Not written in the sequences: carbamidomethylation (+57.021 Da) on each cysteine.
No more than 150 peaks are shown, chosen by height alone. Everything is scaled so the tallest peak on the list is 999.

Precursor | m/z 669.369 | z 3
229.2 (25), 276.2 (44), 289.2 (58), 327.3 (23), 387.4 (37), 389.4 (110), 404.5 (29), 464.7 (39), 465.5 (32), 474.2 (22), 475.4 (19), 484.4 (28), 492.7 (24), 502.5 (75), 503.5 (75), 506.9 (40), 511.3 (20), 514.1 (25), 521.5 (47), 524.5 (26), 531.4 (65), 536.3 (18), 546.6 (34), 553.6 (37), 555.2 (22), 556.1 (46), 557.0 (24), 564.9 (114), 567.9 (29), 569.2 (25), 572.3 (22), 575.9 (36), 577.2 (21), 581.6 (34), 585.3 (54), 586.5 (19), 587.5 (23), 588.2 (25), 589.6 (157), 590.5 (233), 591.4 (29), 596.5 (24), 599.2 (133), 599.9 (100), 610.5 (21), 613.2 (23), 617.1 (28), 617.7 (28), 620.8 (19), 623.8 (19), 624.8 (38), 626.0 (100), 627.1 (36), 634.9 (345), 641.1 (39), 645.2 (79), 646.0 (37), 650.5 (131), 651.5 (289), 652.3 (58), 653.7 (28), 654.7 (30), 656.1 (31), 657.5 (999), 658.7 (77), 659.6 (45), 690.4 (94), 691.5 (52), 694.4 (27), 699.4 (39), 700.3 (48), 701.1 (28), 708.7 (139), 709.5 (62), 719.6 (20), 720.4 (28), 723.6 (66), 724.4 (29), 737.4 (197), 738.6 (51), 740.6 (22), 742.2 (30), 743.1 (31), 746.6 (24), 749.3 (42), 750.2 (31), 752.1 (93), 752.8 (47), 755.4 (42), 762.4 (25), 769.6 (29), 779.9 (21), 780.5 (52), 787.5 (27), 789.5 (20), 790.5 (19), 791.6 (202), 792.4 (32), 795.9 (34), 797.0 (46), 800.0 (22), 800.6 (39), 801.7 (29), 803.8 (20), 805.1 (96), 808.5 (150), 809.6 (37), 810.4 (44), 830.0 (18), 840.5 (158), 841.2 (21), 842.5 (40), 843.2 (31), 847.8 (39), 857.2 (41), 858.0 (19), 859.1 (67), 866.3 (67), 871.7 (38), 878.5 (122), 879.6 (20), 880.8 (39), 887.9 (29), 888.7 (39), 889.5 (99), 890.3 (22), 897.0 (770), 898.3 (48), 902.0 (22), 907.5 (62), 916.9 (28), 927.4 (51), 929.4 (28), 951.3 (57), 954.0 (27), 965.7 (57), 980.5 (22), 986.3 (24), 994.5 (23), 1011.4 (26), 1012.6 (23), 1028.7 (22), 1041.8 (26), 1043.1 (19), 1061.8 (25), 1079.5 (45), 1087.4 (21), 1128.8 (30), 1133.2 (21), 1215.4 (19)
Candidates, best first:
1) VEGKPVLGFNSSTTSLLTR, probability 99%
Matched intensity: 15%; Cleavages seen: 12 of 18; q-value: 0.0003; Observed mass: 2005.085 Da
Peak identities:
  276.2 y2
  389.4 y3
  502.5 y4
  589.6 y5
  690.4 y6
  791.6 y7
  878.5 y8
  965.7 y9
  889.5 y17²⁺
  229.2 b2
  610.5 b6
  723.6 b7
  780.5 b8
  1128.8 b11
  564.9 b11²⁺
  691.5 y6 13C
  724.4 b7 13C
  792.4 y7 13C
  879.6 y8 13C

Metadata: The sample was taken from Oryza sativa. Experimental condition: material: undifferentiated cultured cells; extract: tryptic digest. Peptides were generated by digestion with trypsin. The instrument used was LTQ Orbitrap. Fragment masses are of low resolution, good to about 0.5 m/z.